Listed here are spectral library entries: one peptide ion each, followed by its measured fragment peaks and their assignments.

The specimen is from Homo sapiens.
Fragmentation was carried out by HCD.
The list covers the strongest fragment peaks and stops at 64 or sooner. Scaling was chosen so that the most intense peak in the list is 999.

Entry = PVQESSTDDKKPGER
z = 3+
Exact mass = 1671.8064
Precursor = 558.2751
(129.102, 317); (143.081, 50);
(147.113, 71); (157.133, 57);
(169.133, 907) "a2"; (175.118, 186) "y1";
(185.127, 57); (185.164, 55);
(197.128, 437) "b2"; (199.180, 166);
(228.132, 83) "VQ internal"; (232.002, 44);
(244.165, 76); (255.018, 186);
(256.000, 58); (258.107, 79) "QE internal";
(273.029, 150); (274.013, 57);
(284.008, 404); (299.170, 53);
(315.038, 199); (325.187, 82) "b3";
(333.192, 44); (357.717, 119) "y6 2+";
(415.231, 134) "y7 2+"; (454.982, 245);
(455.964, 151); (458.234, 999) "y4";
(468.004, 48); (479.965, 135);
(487.563, 43); (496.991, 232);
(507.977, 47); (509.987, 75);
(512.275, 43); (535.230, 50);
(536.275, 43); (552.270, 81) "precursor-H2O 3+";
(553.264, 47); (566.784, 67) "y10 2+";
(586.326, 176) "y5"; (608.296, 70) "b11 2+";
(610.301, 261) "y11 2+"; (619.265, 137);
(638.319, 48); (638.812, 53);
(665.816, 137) "y12-H2O 2+"; (674.820, 294) "y12 2+";
(714.417, 125) "y6"; (721.333, 75);
(729.840, 339) "y13-H2O 2+"; (730.332, 724) "y13-NH3 2+";
(738.847, 859) "y13 2+"; (775.356, 53);
(788.382, 332) "y14 2+"; (829.450, 125) "y7";
(842.609, 43); (890.385, 282);
(891.369, 67); (1002.436, 63);
(1045.511, 76) "y9"; (1194.684, 43);
(1219.588, 60) "y11"; (1435.665, 50)
//
Confidence: 0.99

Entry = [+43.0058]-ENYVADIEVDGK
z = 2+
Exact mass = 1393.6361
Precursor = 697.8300
(102.055, 333) "imm. E"; (120.081, 165);
(129.102, 158) "y1-H2O"; (130.065, 419);
(130.087, 127) "y1-NH3"; (132.081, 150);
(136.062, 147); (136.076, 351) "imm. Y";
(143.045, 132); (145.061, 146) "a1";
(147.112, 100) "y1"; (152.057, 529);
(155.118, 124); (170.060, 158);
(173.055, 692) "b1"; (173.128, 341);
(175.119, 771); (183.149, 694);
(186.033, 335); (201.123, 492);
(204.135, 297) "y2"; (211.144, 154);
(229.118, 114); (244.093, 103);
(250.118, 193); (274.118, 574);
(278.112, 137); (280.165, 417);
(287.099, 972) "b2"; (299.117, 309);
(302.114, 119); (316.151, 999);
(319.162, 174) "y3"; (332.158, 101);
(365.255, 123); (405.140, 106);
(418.231, 107) "y4"; (422.167, 427) "a3";
(437.214, 168); (446.185, 185);
(450.162, 559) "b3"; (464.287, 162);
(517.224, 180); (518.830, 100);
(557.805, 609); (590.305, 117);
(599.251, 105); (631.706, 103);
(638.287, 96); (639.293, 99);
(648.859, 143); (660.356, 95) "y6";
(674.022, 105); (775.382, 106) "y7";
(777.411, 97); (833.431, 583);
(846.421, 989) "y8"; (852.456, 139);
(854.614, 96); (870.466, 195);
(904.464, 548); (945.486, 413) "y9";
(968.442, 293); (1017.550, 290)
//
Confidence: 0.99

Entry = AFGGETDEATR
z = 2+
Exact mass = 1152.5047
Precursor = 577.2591
(102.055, 31) "imm. E"; (110.072, 47);
(112.087, 52) "imm. R-NH3"; (113.071, 17);
(115.051, 26) "GG internal"; (115.087, 44);
(116.071, 31); (120.081, 999) "imm. F";
(129.103, 79); (130.087, 47);
(147.113, 67); (157.109, 21) "y1-H2O";
(158.093, 189) "y1-NH3"; (159.077, 21);
(175.119, 401) "y1"; (177.103, 19) "FG-CO internal";
(185.093, 18); (190.098, 28);
(191.118, 470) "a2"; (203.103, 38);
(205.097, 29) "FG internal"; (207.113, 47);
(214.119, 29); (215.115, 47);
(219.113, 91) "b2"; (235.108, 28);
(244.093, 35) "GGE internal"; (244.166, 45);
(258.145, 60); (259.141, 27) "y2-NH3";
(261.124, 47); (262.119, 19) "FGG internal";
(262.141, 39); (271.123, 28);
(276.135, 32) "b3"; (276.167, 20) "y2";
(284.162, 17); (289.119, 18);
(304.130, 19); (305.162, 136);
(322.188, 19); (341.183, 17);
(346.125, 17) "ETD internal"; (347.205, 71) "y3";
(357.157, 75); (359.194, 22);
(375.167, 88); (389.198, 17);
(392.194, 31); (403.163, 17);
(417.193, 27); (476.248, 159) "y4";
(486.214, 18); (534.323, 24);
(549.228, 107); (559.263, 32);
(560.248, 30); (591.274, 77) "y5";
(662.400, 19); (692.323, 162) "y6";
(821.366, 34) "y7"; (878.389, 103) "y8";
(917.399, 28) "y9-H2O"; (935.410, 501) "y9"
//
Confidence: 0.99